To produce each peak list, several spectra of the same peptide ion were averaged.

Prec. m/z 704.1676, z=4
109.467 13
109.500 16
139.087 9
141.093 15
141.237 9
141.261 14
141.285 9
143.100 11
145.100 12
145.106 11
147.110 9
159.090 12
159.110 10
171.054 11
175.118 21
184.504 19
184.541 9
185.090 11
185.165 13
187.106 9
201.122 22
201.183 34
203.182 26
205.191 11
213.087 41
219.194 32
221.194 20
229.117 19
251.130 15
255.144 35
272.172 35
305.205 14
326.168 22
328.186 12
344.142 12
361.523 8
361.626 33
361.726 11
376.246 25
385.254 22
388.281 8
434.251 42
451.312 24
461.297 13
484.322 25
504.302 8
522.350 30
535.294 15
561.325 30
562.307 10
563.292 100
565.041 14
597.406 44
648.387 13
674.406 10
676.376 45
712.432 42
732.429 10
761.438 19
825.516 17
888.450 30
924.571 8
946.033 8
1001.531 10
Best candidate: (itraq8)-EEIPDLLK(itraq8)LDDVIDLVIPR (99%)
Modifications: an iTRAQ 8-plex tag on the N-terminus and an iTRAQ 8-plex tag on K8 | Molecular formula: C114[13C]14H217N29[15N]2O38 | Bond coverage: 13 of 18 | Residues whose order the peaks leave open: P4-D5, L7-D11
Fragment annotation: 563.292 is b2, 676.376 is b3, 597.406 is y5, 712.432 is y6, 434.251 is b1, 255.144 is y2-NH3, 272.172 is y2, 888.450 is b5, 484.322 is y4, 385.254 is y3, 326.168 is int(IPD), 175.118 is y1, 825.516 is y7, 535.294 is a2, 648.387 is a3, 328.186 is int(DVI), 344.142 is int(LDD), 1001.531 is b6, 924.571 is y8

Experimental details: Organism of origin: Arabidopsis thaliana. Fragmentation type: HCD.